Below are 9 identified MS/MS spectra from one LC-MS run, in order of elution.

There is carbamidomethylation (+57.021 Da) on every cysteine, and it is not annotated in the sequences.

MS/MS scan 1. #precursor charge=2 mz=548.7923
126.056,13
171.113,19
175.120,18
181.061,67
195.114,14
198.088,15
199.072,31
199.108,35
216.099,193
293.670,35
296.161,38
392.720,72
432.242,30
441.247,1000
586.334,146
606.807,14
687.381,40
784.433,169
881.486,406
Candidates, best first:
* SQPPTPVSQR, 99%
Intensity explained: 96%
Bonds covered: 5 of 9
Peak annotations: y1 +R (175.12); y5 (586.33); y5^2 (293.67); y6 +T (687.38); y7 +P (784.43); y7^2 (392.72); y8 +P (881.49); y8^2 (441.25); b2 +SQ (216.10); y8-H2O^2 (432.24); b2-H2O (198.09); b2-NH3 (199.07); PT-CO internal (171.11); PP internal (195.11); PT internal (199.11); PPT internal (296.16)

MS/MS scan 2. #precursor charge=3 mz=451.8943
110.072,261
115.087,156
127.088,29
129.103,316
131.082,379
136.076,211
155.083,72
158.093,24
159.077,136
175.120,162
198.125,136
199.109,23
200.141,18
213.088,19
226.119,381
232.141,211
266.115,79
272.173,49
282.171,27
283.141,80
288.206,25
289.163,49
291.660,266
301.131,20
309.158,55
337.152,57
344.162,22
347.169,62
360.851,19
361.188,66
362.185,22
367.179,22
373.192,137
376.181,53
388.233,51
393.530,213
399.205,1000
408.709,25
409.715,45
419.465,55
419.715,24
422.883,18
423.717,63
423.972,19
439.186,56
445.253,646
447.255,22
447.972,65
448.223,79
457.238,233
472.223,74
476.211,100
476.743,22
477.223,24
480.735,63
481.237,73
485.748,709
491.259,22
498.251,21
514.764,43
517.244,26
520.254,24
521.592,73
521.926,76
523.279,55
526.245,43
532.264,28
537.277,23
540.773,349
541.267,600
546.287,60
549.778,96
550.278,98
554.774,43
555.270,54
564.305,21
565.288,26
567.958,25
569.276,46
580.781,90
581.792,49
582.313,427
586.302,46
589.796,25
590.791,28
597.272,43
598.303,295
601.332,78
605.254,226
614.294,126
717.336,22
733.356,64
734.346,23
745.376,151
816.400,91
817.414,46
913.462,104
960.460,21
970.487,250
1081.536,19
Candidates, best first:
* SAPQGPAYHGVNR, 99%
Intensity explained: 64%
Bonds covered: 12 of 12
Peak annotations: y1 +R (175.12); y2 +N (289.16); y3 +V (388.23); y4 +G (445.25); y5 +H (582.31); y5^2 (291.66); y6 +Y (745.38); y6^2 (373.19); y7^2 +A (408.71); y8 +P (913.46); y8^2 (457.24); y9 +G (970.49); y9^2 (485.75); y10^2 +Q (549.78); y11^2 +P (598.30); y11^3 (399.21); y12^3 +A (422.88); b2 +SA (159.08); y1-NH3 (158.09); y5-NH3 (565.29); y10-NH3^2 (541.27); y11-NH3^2 (589.80); b6-H2O (520.25); a2 (131.08); GP-CO internal (127.09); GP internal (155.08); PQ-CO internal (198.13); PQ internal (226.12); PQG internal (283.14); YH internal (301.13); PAYHG internal (526.25); PQGPAY internal (614.29); imm(H) (110.07); imm(Y) (136.08); y10^2 13C (550.28)

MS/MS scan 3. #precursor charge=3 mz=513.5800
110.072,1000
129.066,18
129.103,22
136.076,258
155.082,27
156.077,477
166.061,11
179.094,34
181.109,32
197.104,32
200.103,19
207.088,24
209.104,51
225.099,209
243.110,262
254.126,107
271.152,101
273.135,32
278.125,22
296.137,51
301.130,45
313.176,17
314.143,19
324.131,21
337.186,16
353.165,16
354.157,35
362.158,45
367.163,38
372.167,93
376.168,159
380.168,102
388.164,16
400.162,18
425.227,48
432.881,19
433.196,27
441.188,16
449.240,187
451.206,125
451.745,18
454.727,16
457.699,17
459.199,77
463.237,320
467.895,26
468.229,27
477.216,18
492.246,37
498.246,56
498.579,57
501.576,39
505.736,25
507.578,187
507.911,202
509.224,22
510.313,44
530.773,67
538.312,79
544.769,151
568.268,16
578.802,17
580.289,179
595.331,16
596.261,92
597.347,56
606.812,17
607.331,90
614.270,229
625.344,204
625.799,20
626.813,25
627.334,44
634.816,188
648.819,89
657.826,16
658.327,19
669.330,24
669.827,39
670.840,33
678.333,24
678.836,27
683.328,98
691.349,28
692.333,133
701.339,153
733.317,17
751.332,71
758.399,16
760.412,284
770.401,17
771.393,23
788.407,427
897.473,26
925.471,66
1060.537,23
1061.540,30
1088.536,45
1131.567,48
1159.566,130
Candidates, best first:
* NRPGLSYHYAHSH, 99%
Intensity explained: 81%
Bonds covered: 10 of 12
Peak annotations: y1 +H (156.08); y2 +S (243.11); y3 +H (380.17); y4 +A (451.21); y5 +Y (614.27); y6 +H (751.33); y6^2 (376.17); y7^2 +Y (457.70); b2 +NR (271.15); b4 +PG (425.23); b5 +L (538.31); b6 +S (625.34); b6^2 (313.18); b7 +Y (788.41); b8 +H (925.47); b8^2 (463.24); b9 +Y (1088.54); b9^2 (544.77); b10 +A (1159.57); b10^2 (580.29); b11^2 +H (648.82); b12^2 +S (692.33); y2-H2O (225.10); y3-H2O (362.16); y4-H2O (433.20); y5-H2O (596.26); y6-H2O (733.32); y6-H2O^2 (367.16); b2-NH3 (254.13); b6-H2O (607.33); b7-H2O (770.40); b8-NH3^2 (454.73); b12-H2O^2 (683.33); a5 (510.31); a6 (597.35); a7 (760.41); a8 (897.47); a9 (1060.54); a10 (1131.57); p-H2O^3 (507.58); p-NH3^3 (507.91); PG internal (155.08); AH-CO internal (181.11); AH internal (209.10); YH-CO internal (273.14); AHS-H2O internal (278.13); AHS internal (296.14); YH internal (301.13); HYA internal (372.17); SYH internal (388.16); YAHS internal (459.20); HYAH internal (509.22); imm(H) (110.07); imm(Y) (136.08); a9 13C (1061.54)

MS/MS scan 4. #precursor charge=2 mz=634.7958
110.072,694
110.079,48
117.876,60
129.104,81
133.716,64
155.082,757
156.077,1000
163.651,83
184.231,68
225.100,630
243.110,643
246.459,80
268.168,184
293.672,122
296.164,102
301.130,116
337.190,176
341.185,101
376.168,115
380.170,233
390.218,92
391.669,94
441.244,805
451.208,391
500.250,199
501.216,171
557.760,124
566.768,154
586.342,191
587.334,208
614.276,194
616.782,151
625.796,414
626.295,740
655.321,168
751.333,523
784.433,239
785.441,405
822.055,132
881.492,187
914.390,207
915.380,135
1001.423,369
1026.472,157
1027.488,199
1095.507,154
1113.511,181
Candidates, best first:
* PGLSYHYAHSH, 99%
Intensity explained: 63%
Bonds covered: 9 of 10
Peak annotations: y1 +H (156.08); y2 +S (243.11); y3 +H (380.17); y4 +A (451.21); y5 +Y (614.28); y6 +H (751.33); y6^2 (376.17); y7 +Y (914.39); y8 +S (1001.42); y8^2 (501.22); y9^2 +L (557.76); b2 +PG (155.08); b3 +L (268.17); b6 +SYH (655.32); b9 +YAH (1026.47); b10 +S (1113.51); y2-H2O (225.10); b4-H2O (337.19); b5-H2O (500.25); b10-H2O (1095.51); p-H2O^2 (625.80); YH internal (301.13); imm(H) (110.07)

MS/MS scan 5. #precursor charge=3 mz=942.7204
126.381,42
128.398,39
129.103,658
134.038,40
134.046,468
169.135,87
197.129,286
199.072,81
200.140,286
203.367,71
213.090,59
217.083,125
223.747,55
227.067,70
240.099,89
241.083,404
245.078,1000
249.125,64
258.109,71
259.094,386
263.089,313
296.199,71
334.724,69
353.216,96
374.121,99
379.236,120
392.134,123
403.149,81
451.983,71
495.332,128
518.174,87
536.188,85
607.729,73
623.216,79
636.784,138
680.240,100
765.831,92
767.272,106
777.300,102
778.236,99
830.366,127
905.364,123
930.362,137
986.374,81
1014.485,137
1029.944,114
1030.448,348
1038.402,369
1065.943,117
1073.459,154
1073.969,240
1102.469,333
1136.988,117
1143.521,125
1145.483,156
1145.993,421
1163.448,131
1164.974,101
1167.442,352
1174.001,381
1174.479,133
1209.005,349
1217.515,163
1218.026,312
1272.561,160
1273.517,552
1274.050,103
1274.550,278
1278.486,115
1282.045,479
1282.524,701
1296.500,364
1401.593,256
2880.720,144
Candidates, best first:
* AKPVVSDDDSEEEQEEDRSGSGSEED with an M+1 precursor, 90%
Intensity explained: 73%
Bonds covered: 17 of 25
Peak annotations: y1 +D (134.05); y2 +E (263.09); y3 +E (392.13); y5 +GS (536.19); y6 +S (623.22); y7 +G (680.24); y8 +S (767.27); y10 +DR (1038.40); y11 +E (1167.44); y12 +E (1296.50); y14^2 +EQ (777.30); b2 +AK (200.14); b5 +PVV (495.33); b10 (1014.49); b11 +E (1143.52); b12 +E (1272.56); b12^2 (636.78); b13 +E (1401.59); b18^2 (1029.94); b19^2 +S (1073.46); b21^2 +GS (1145.48); b22^2 +G (1174.00); b23^2 +S (1217.52); b24^2 +E (1282.05); y2-H2O (245.08); y3-H2O (374.12); y5-H2O (518.17); y9-H2O (905.36); y12-H2O (1278.49); b4-NH3 (379.24); b21-NH3^2 (1136.99); b23-NH3^2 (1209.01); b24-NH3^2 (1273.52); PV-CO internal (169.14); PV internal (197.13); SE-H2O internal (199.07); SE internal (217.08); EQ-H2O internal (240.10); EE-H2O internal (241.08); EQ internal (258.11); EE internal (259.09); PVV internal (296.20); GSEE internal (403.15); b18^2 13C (1030.45); b19^2 13C (1073.97); b21^2 13C (1145.99); b23^2 13C (1218.03)

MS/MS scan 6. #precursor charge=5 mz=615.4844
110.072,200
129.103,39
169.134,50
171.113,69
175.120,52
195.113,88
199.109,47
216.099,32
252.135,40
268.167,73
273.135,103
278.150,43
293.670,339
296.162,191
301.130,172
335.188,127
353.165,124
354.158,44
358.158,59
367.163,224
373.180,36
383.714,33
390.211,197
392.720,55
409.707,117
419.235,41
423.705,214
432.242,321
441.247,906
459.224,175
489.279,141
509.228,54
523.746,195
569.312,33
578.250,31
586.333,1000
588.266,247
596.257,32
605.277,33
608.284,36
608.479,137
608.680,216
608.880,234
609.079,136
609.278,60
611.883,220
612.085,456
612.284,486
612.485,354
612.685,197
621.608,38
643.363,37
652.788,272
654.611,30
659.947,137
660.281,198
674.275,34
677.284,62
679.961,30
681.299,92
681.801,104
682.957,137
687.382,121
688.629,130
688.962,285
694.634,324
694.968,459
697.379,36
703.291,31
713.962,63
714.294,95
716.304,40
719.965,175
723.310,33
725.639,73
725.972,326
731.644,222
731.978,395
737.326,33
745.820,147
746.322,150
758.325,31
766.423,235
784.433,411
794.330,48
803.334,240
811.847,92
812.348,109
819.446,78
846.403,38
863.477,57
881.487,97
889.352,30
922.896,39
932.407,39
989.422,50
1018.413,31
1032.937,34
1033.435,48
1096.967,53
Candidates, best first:
* HYAHSHLAEEEGEDKEDSQPPTPVSQR, 99%
Intensity explained: 73%
Bonds covered: 22 of 26
Peak annotations: y1 +R (175.12); y3 +SQ (390.21); y4 +V (489.28); y5 +P (586.33); y5^2 (293.67); y6 +T (687.38); y7 +P (784.43); y7^2 (392.72); y8 +P (881.49); y8^2 (441.25); b2 +HY (301.13); b4 +AH (509.23); b5 +S (596.26); b6^2 +H (367.16); b7 +L (846.40); b7^2 (423.71); b8^2 +A (459.22); b9^2 +E (523.75); b10^2 +E (588.27); b11^2 +E (652.79); b12^2 +G (681.30); b13^2 +E (745.82); b14^2 +D (803.33); b16^3 +KE (621.61); b17^2 +D (989.42); b17^3 (659.95); b18^2 +S (1032.94); b18^3 (688.96); b19^2 +Q (1096.97); b19^3 (731.64); y3-NH3 (373.18); y5-NH3 (569.31); y6-H2O^2 (335.19); y7-H2O (766.42); y7-H2O^2 (383.71); y8-H2O (863.48); y8-H2O^2 (432.24); b3-H2O (354.16); b5-H2O (578.25); b6-H2O^2 (358.16); b14-H2O^2 (794.33); b16-H2O^2 (922.90); a2 (273.14); p-H2O^5 (611.88); p-NH3^5 (612.09); PT-CO internal (171.11); PP internal (195.11); PT internal (199.11); SQ internal (216.10); PPT-H2O internal (278.15); PPT internal (296.16); imm(H) (110.07); p-NH3^5 13C (612.28); p-NH3^5 13C2 (612.49); p-NH3^5 13C3 (612.69); b17^3 13C (660.28); b12^2 13C (681.80); b19^3 13C (731.98); b13^2 13C (746.32); b18^2 13C (1033.44)

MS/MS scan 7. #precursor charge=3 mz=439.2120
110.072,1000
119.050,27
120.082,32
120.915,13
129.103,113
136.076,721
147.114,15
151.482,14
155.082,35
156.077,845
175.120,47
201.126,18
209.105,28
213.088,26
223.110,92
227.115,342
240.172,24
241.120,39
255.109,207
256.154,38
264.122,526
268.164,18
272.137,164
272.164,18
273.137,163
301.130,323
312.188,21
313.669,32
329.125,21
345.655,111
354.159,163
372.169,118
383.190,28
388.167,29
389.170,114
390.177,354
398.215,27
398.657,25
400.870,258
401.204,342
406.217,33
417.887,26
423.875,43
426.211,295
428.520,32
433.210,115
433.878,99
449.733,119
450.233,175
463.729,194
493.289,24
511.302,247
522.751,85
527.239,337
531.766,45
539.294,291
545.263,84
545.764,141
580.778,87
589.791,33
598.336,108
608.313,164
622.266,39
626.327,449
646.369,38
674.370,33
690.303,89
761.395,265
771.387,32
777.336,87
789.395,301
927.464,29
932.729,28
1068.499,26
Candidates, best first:
* N(deam)RPGLSYHYAH, 99%
Intensity explained: 84%
Bonds covered: 9 of 10
Peak annotations: y1 +H (156.08); y2 +A (227.12); y3 +Y (390.18); y4 +H (527.24); y4^2 (264.12); y5 +Y (690.30); y5^2 (345.66); y6 +S (777.34); y6^2 (389.17); y9^2 +PGL (522.75); y10^3 +R (400.87); b2 +N(deam)R (272.14); b4 +PG (426.21); b5 +L (539.29); b6 +S (626.33); b6^2 (313.67); b7 +Y (789.40); b8^2 +H (463.73); b9^2 +Y (545.26); b10^2 +A (580.78); y2-H2O (209.11); y3-H2O (372.17); b2-NH3 (255.11); b6-H2O (608.31); b7-H2O (771.39); a4 (398.22); a5 (511.30); a6 (598.34); a7 (761.40); p-H2O^3 (433.21); PG internal (155.08); LS internal (201.13); PGL internal (268.16); YH-CO internal (273.14); YH internal (301.13); imm(H) (110.07); imm(Y) (136.08); y10^3 13C (401.20)

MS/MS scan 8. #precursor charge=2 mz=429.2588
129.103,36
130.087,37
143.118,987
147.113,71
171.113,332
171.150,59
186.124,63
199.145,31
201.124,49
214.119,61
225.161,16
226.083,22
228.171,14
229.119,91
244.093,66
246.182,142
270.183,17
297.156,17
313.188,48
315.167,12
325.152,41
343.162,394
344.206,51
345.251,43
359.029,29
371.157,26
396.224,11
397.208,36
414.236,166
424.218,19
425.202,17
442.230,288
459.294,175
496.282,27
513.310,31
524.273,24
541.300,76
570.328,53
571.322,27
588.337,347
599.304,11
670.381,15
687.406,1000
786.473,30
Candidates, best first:
* AVVENVVK, 99%
Intensity explained: 89%
Bonds covered: 7 of 7
Peak annotations: y1 +K (147.11); y2 +V (246.18); y3 +V (345.25); y4 +N (459.29); y5 +E (588.34); y6 +V (687.41); y6^2 (344.21); y7 +V (786.47); b2 +AV (171.11); b3 +V (270.18); y1-H2O (129.10); y1-NH3 (130.09); y2-H2O (228.17); y5-H2O (570.33); y6-NH3 (670.38); a2 (143.12); VV-CO internal (171.15); NV-CO internal (186.12); VV internal (199.15); VE-CO internal (201.12); NV internal (214.12); EN-H2O internal (226.08); VE internal (229.12); EN internal (244.09); NVV internal (313.19); VEN-H2O internal (325.15); VEN internal (343.16); VVEN internal (442.23)

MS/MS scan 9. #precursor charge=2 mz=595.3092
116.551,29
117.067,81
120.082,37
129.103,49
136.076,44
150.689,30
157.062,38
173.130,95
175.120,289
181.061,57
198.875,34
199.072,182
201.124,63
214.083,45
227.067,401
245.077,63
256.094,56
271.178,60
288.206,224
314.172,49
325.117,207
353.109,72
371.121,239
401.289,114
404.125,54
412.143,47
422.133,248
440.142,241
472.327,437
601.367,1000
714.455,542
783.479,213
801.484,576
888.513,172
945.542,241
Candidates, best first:
* Q(deam)DGSSLEALLR, 99%
Intensity explained: 76%
Bonds covered: 9 of 10
Peak annotations: y1 +R (175.12); y2 +L (288.21); y3 +L (401.29); y4 +A (472.33); y5 +E (601.37); y6 +L (714.46); y7 +S (801.48); y8 +S (888.51); y9 +G (945.54); b2 +Q(deam)D (245.08); y2-NH3 (271.18); y7-H2O (783.48); b2-H2O (227.07); b4-H2O (371.12); SL-CO internal (173.13); SL internal (201.12); LEA internal (314.17)

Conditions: Species of origin: Homo sapiens. Acquired with HCD fragmentation.